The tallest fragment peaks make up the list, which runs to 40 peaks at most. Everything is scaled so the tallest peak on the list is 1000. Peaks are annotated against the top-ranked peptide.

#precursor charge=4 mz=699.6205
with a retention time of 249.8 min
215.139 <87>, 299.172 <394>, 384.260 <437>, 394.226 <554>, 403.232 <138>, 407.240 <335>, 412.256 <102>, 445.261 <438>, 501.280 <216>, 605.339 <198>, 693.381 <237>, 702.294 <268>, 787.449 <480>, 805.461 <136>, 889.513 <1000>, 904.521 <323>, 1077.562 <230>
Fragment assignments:
ion	m/z
y9	889.513
b8-H2O 2+	394.226
b8-H2O	787.449
y9 2+	445.261
b4	407.240
b9	904.521
y7	693.381
y11	1077.562
b6	605.339
b8 2+	403.232
b8	805.461
internal LT	215.139
Potential peptides:
#1 HLGVPTVTVPMGVMADIGMPVGLTFAGK, probability 0.90
Chemical formula: C126H207N31O34S3
Precursor mass error: -2.0 ppm
Share of listed intensity explained: 75%
Cleavages seen: 7 of 27
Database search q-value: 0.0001
Observed mass: 2794.453 Da
Order not fixed by the main ion series: H1-V4, P5-T6, V7-T8, P10-I17, G18-M19, P20-V21, G22-K28

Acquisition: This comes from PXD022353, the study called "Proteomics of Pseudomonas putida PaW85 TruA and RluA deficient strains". Species of origin: Pseudomonas putida KT2440. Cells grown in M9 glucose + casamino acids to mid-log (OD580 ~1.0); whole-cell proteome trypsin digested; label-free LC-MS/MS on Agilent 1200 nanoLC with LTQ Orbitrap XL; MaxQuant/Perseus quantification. Sample conditions: strain: PaW85 (KT2440 isogenic); material: whole cells; genotype: truA deletion; medium: M9 glucose + casamino acids; time: mid-log phase. Protease used: trypsin. What were the spectra measured on? LTQ Orbitrap XL.